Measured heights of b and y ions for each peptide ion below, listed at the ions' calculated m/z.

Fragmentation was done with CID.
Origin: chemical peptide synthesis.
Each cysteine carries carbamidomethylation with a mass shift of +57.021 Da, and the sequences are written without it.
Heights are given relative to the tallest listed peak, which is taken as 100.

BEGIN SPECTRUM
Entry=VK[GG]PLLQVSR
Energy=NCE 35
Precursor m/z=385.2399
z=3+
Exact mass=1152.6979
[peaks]
Mz:171.61 | height:2 | id:b2++
Mz:175.12 | height:10 | id:y1
Mz:181.11 | height:3 | id:y3++
Mz:245.14 | height:23 | id:y4++
Mz:262.15 | height:37 | id:y2
Mz:276.68 | height:3 | id:b4++
Mz:301.68 | height:10 | id:y5++
Mz:333.22 | height:39 | id:b5++
Mz:342.21 | height:10 | id:b2
Mz:358.23 | height:1 | id:y6++
Mz:361.22 | height:100 | id:y3
Mz:397.25 | height:50 | id:b6++
Mz:406.75 | height:3 | id:y7++
Mz:446.78 | height:81 | id:b7++
Mz:489.28 | height:62 | id:y4
Mz:490.30 | height:19 | id:b8++
Mz:527.82 | height:2 | id:y8++
Mz:552.35 | height:61 | id:b4
Mz:665.43 | height:34 | id:b5
Mz:793.49 | height:8 | id:b6
END SPECTRUM

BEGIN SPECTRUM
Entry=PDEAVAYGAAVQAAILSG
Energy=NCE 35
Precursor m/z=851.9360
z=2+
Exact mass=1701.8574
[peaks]
Mz:276.16 | height:9 | id:y3
Mz:342.13 | height:9 | id:b3
Mz:389.24 | height:9 | id:y4
Mz:413.17 | height:15 | id:b4
Mz:460.28 | height:6 | id:y5
Mz:512.24 | height:67 | id:b5
Mz:531.31 | height:9 | id:y6
Mz:583.27 | height:52 | id:b6
Mz:659.37 | height:88 | id:y7
Mz:746.34 | height:94 | id:b7
Mz:758.44 | height:76 | id:y8
Mz:803.36 | height:24 | id:b8
Mz:829.48 | height:91 | id:y9
Mz:874.39 | height:100 | id:b9
Mz:900.51 | height:12 | id:y10
Mz:945.43 | height:67 | id:b10
Mz:957.54 | height:67 | id:y11
Mz:1044.50 | height:88 | id:b11
Mz:1120.60 | height:52 | id:y12
Mz:1172.56 | height:18 | id:b12
Mz:1191.64 | height:76 | id:y13
Mz:1243.60 | height:15 | id:b13
Mz:1290.71 | height:6 | id:y14
Mz:1314.63 | height:33 | id:b14
Mz:1427.72 | height:39 | id:b15
END SPECTRUM

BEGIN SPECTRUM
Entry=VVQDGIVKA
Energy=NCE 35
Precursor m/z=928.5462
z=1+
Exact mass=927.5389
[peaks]
Mz:317.22 | height:8 | id:y3
Mz:327.20 | height:9 | id:b3
Mz:430.30 | height:4 | id:y4
Mz:442.23 | height:14 | id:b4
Mz:487.32 | height:99 | id:y5
Mz:499.25 | height:27 | id:b5
Mz:602.35 | height:30 | id:y6
Mz:612.34 | height:100 | id:b6
Mz:711.40 | height:82 | id:b7
Mz:730.41 | height:23 | id:y7
Mz:829.48 | height:7 | id:y8
Mz:839.50 | height:13 | id:b8
END SPECTRUM

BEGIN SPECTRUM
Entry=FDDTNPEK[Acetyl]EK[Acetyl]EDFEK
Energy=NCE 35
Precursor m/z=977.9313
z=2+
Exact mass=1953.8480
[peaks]
Mz:378.13 | height:2 | id:b3
Mz:423.22 | height:6 | id:y3
Mz:479.18 | height:4 | id:b4
Mz:538.25 | height:7 | id:y4
Mz:593.22 | height:12 | id:b5
Mz:667.29 | height:12 | id:y5
Mz:681.82 | height:15 | id:y10++
Mz:738.85 | height:5 | id:y11++
Mz:789.37 | height:6 | id:y12++
Mz:819.32 | height:5 | id:b7
Mz:837.40 | height:17 | id:y6
Mz:846.88 | height:9 | id:y13++
Mz:904.40 | height:2 | id:y14++
Mz:966.44 | height:21 | id:y7
Mz:989.42 | height:5 | id:b8
Mz:1118.46 | height:8 | id:b9
Mz:1136.55 | height:15 | id:y8
Mz:1265.59 | height:4 | id:y9
Mz:1288.57 | height:6 | id:b10
Mz:1362.64 | height:100 | id:y10
Mz:1417.61 | height:6 | id:b11
Mz:1476.69 | height:14 | id:y11
Mz:1532.64 | height:6 | id:b12
Mz:1577.73 | height:2 | id:y12
Mz:1679.71 | height:2 | id:b13
Mz:1692.76 | height:5 | id:y13
Mz:1808.75 | height:4 | id:b14
END SPECTRUM

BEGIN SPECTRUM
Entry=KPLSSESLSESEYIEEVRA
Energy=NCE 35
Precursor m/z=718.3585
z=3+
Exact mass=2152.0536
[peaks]
Mz:246.16 | height:31 | id:y2
Mz:345.22 | height:25 | id:y3
Mz:440.23 | height:12 | id:y7++
Mz:474.27 | height:44 | id:y4
Mz:529.77 | height:6 | id:b10++
Mz:548.27 | height:6 | id:y9++
Mz:573.29 | height:19 | id:b11++
Mz:603.31 | height:81 | id:y5
Mz:612.79 | height:12 | id:y10++
Mz:637.81 | height:44 | id:b12++
Mz:642.35 | height:12 | id:b6
Mz:656.31 | height:25 | id:y11++
Mz:775.88 | height:56 | id:b14++
Mz:820.89 | height:12 | id:y14++
Mz:840.40 | height:62 | id:b15++
Mz:842.46 | height:12 | id:b8
Mz:864.40 | height:12 | id:y15++
Mz:879.46 | height:44 | id:y7
Mz:904.93 | height:56 | id:b16++
Mz:907.92 | height:6 | id:y16++
Mz:929.49 | height:19 | id:b9
Mz:954.46 | height:100 | id:b17++
Mz:964.46 | height:12 | id:y17++
Mz:1008.50 | height:12 | id:y8
Mz:1012.99 | height:19 | id:y18++
Mz:1032.51 | height:44 | id:b18++
Mz:1058.54 | height:6 | id:b10
Mz:1095.53 | height:12 | id:y9
Mz:1274.61 | height:6 | id:b12
END SPECTRUM

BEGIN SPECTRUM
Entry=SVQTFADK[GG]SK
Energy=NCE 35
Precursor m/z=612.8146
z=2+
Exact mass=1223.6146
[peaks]
Mz:187.11 | height:7 | id:b2
Mz:234.14 | height:7 | id:y2
Mz:315.17 | height:15 | id:b3
Mz:405.21 | height:3 | id:y6++
Mz:416.21 | height:15 | id:b4
Mz:476.28 | height:28 | id:y3
Mz:519.76 | height:83 | id:y8++
Mz:563.28 | height:12 | id:b5
Mz:569.30 | height:3 | id:y9++
Mz:591.31 | height:43 | id:y4
Mz:634.32 | height:6 | id:b6
Mz:662.35 | height:100 | id:y5
Mz:749.35 | height:7 | id:b7
Mz:809.42 | height:55 | id:y6
Mz:910.46 | height:75 | id:y7
Mz:991.48 | height:9 | id:b8
Mz:1038.52 | height:19 | id:y8
Mz:1078.52 | height:8 | id:b9
END SPECTRUM

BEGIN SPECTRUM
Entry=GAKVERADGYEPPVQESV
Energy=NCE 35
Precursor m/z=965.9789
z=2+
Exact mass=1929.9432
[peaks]
Mz:462.22 | height:2 | id:y4
Mz:641.37 | height:1 | id:b6
Mz:658.34 | height:4 | id:y6
Mz:712.41 | height:3 | id:b7
Mz:735.37 | height:3 | id:b14++
Mz:755.39 | height:100 | id:y7
Mz:799.40 | height:5 | id:b15++
Mz:827.44 | height:19 | id:b8
Mz:863.92 | height:25 | id:b16++
Mz:884.46 | height:6 | id:b9
Mz:901.95 | height:5 | id:y16++
Mz:907.44 | height:20 | id:b17++
Mz:937.47 | height:2 | id:y17++
Mz:1047.52 | height:15 | id:b10
Mz:1104.52 | height:6 | id:y10
Mz:1176.56 | height:96 | id:b11
Mz:1273.62 | height:5 | id:b12
Mz:1446.69 | height:1 | id:y13
Mz:1469.74 | height:10 | id:b14
END SPECTRUM

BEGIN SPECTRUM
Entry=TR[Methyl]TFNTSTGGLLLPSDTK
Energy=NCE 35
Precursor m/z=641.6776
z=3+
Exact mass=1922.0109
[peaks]
Mz:248.16 | height:1 | id:y2
Mz:330.68 | height:1 | id:y6++
Mz:363.19 | height:1 | id:y3
Mz:387.22 | height:2 | id:y7++
Mz:411.71 | height:1 | id:b7++
Mz:443.77 | height:1 | id:y8++
Mz:450.22 | height:2 | id:y4
Mz:462.23 | height:3 | id:b8++
Mz:472.28 | height:3 | id:y9++
Mz:490.74 | height:3 | id:b9++
Mz:500.79 | height:3 | id:y10++
Mz:519.25 | height:3 | id:b10++
Mz:520.29 | height:3 | id:b4
Mz:547.27 | height:100 | id:y5
Mz:551.31 | height:6 | id:y11++
Mz:575.80 | height:40 | id:b11++
Mz:594.83 | height:3 | id:y12++
Mz:632.34 | height:38 | id:b12++
Mz:634.33 | height:9 | id:b5
Mz:660.36 | height:63 | id:y6
Mz:688.88 | height:43 | id:b13++
Mz:735.38 | height:1 | id:b6
Mz:773.44 | height:37 | id:y7
Mz:775.91 | height:1 | id:y15++
Mz:780.92 | height:4 | id:b15++
Mz:822.41 | height:2 | id:b7
Mz:838.44 | height:7 | id:b16++
Mz:886.52 | height:2 | id:y8
Mz:888.96 | height:9 | id:b17++
Mz:923.46 | height:3 | id:b8
Mz:943.55 | height:4 | id:y9
Mz:980.48 | height:2 | id:b9
Mz:1000.57 | height:3 | id:y10
Mz:1037.50 | height:3 | id:b10
Mz:1101.61 | height:1 | id:y11
Mz:1150.59 | height:2 | id:b11
END SPECTRUM